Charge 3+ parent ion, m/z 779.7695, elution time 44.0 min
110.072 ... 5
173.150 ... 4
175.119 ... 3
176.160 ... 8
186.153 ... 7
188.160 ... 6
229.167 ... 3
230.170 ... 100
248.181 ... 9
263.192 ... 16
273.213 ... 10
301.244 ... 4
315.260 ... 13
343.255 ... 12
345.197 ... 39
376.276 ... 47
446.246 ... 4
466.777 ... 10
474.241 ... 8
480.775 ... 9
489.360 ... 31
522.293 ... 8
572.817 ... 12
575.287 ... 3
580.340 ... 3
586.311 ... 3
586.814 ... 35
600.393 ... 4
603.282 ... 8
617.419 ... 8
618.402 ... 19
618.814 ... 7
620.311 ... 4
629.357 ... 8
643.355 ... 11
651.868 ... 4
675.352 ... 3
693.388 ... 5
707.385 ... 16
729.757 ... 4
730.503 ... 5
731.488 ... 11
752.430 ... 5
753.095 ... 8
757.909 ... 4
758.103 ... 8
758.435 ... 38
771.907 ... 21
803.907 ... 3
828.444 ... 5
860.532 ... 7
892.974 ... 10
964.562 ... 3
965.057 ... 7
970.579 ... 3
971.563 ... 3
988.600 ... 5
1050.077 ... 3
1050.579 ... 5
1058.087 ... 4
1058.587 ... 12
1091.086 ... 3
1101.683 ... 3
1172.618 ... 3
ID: (tmt)-DEEK(tmt)M(ox)ELQEIQ(deam)LK(tmt)
Certainty: low, 50%
Lower-ranked matches: (tmt)-DEEK(tmt)M(ox)EIQEIQ(deam)LK(tmt) (low, 50%)
I/L variants: identical fragment masses.
Precursor neutral mass: 2336.287 Da
Annotated peaks under the best match: {"y(1)+": 376.276, "y(2)+": 489.360, "y(3)+": 618.402, "y(4)+": 731.488, "y(5)+": 860.532, "y(7)+": 1101.683, "b(1)+": 345.197, "b(2)+": 474.241, "b(3)+": 603.282, "b(4)++": 480.775, "b(6)++": 618.814, "b(7)++": 675.352, "b(9)++": 803.907, "y(3)-H2O+": 600.393, "y(6)-H2O+": 970.579, "y(6)-NH3+": 971.563, "b(6)-CH4SO+": 1172.618, "a(2)+": 446.246, "a(3)+": 575.287, "prec-CH4SO+++": 758.435, "whole tag": 230.170}

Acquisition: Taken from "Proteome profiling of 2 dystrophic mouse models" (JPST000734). The sample was obtained from Mus musculus. Digestion was done with trypsin. Recorded with HCD fragmentation (instrument: Q Exactive).